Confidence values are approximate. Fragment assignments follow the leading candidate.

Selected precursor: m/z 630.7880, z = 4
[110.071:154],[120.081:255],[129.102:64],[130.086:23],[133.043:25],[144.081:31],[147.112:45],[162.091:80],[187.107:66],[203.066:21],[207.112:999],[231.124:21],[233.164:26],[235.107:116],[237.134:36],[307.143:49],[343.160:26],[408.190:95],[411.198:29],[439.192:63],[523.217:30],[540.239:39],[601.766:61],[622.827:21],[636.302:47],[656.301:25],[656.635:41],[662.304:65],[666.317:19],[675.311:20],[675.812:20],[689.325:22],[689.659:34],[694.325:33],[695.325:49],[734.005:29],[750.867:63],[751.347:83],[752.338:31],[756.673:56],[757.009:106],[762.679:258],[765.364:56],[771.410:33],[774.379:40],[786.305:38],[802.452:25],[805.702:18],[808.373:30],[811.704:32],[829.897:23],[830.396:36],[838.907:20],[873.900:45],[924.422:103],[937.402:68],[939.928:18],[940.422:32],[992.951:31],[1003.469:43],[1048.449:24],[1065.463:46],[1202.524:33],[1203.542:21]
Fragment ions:
m/z 207.112: a2
m/z 762.679: y19^3+
m/z 120.081: Imm-F
m/z 110.071: Imm-H
m/z 235.107: b2
m/z 924.422: y15^2+
m/z 408.190: y3
m/z 937.402: y7
m/z 662.304: y16^3+
m/z 129.102: y1-H2O
m/z 439.192: SDVH internal
m/z 750.867: y12^2+
m/z 601.766: y9^2+
m/z 307.143: y2
m/z 695.325: y17^3+
m/z 636.302: y5
m/z 1065.463: y8
m/z 873.900: y14^2+
m/z 147.112: y1
m/z 237.134: VH internal
m/z 694.325: y11^2+
m/z 1202.524: y9
m/z 811.704: y20^3+
m/z 992.951: y16^2+
m/z 523.217: y4
m/z 808.373: y13^2+
m/z 133.043: Imm-C(cam)
m/z 130.086: y1-NH3
m/z 203.066: SD internal
Proposed sequence: SFSDVHTMDLGKHQWDLDTC[Carbamidomethyl]K (prob. 0.99)
Elemental formula: C108H162N30O36S2
Calculated mass: 2519.1209 Da
Precursor mass error: +0.8 ppm
Matched intensity: 70%
Cleavages seen: 17 of 20
Protein match: Rab9 effector protein with kelch motifs (RABEPK, Q7Z6M1)
Position in protein: 61-81
Measured neutral mass: 2519.123 Da

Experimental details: Species of origin: Homo sapiens. Digestion of the proteins employed trypsin. Ion dissociation was performed by HCD.